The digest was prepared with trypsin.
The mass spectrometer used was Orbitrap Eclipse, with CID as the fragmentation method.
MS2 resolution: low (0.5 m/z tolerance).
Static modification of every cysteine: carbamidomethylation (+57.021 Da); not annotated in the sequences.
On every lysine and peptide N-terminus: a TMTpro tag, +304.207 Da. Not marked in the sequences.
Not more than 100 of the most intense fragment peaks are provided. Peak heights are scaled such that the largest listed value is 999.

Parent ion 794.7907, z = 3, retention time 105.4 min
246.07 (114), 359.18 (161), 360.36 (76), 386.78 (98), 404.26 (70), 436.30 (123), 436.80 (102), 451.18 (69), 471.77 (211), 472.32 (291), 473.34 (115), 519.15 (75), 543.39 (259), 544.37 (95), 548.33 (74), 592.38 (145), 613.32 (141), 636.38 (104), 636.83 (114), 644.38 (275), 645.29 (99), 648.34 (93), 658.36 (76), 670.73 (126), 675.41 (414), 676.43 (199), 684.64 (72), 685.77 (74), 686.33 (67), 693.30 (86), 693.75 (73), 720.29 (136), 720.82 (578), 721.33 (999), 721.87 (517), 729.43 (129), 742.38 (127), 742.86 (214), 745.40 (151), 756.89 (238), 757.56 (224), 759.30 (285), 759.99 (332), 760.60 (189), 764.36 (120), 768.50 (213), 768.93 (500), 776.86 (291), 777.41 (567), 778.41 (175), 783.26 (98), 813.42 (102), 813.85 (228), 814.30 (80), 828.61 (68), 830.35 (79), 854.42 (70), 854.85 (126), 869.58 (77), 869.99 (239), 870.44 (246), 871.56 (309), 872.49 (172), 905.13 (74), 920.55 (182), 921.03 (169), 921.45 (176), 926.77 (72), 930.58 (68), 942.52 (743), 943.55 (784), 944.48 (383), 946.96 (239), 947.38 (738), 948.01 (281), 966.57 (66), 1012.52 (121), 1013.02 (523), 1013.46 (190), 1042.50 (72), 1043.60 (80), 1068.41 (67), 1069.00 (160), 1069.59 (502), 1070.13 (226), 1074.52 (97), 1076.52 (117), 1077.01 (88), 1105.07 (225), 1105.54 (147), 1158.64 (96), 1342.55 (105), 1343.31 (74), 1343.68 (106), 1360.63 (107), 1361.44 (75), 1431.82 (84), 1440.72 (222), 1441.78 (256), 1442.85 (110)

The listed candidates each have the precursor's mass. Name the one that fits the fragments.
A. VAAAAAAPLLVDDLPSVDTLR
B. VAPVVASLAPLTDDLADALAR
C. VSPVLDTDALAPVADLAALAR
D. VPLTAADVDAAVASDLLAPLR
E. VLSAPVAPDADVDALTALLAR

VLSAPVAPDADVDALTALLAR, option E.

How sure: very strong
Annotation:
* 246.07 = y2+
* 359.18 = y3+
* 404.26 = b1+
* 472.32 = y4+
* 473.34 = y4+ isotope
* 543.39 = y5+
* 544.37 = y5+ isotope
* 613.32 = b10++
* 644.38 = y6+
* 645.29 = y6+ isotope
* 675.41 = b4+
* 676.43 = b4+ isotope
* 721.33 = y14++
* 756.89 = y15++
* 757.56 = y7+
* 768.93 = b13-H2O++
* 813.42 = b14++
* 828.61 = y8+
* 854.42 = y17++
* 870.44 = b15++
* 871.56 = b6+
* 872.49 = b6+ isotope
* 920.55 = b16++
* 942.52 = b7+
* 943.55 = y9+
* 944.48 = y9+ isotope
* 1013.02 = b18++
* 1042.50 = y10+
* 1069.59 = b19++
* 1343.68 = y13+
* 1440.72 = y14+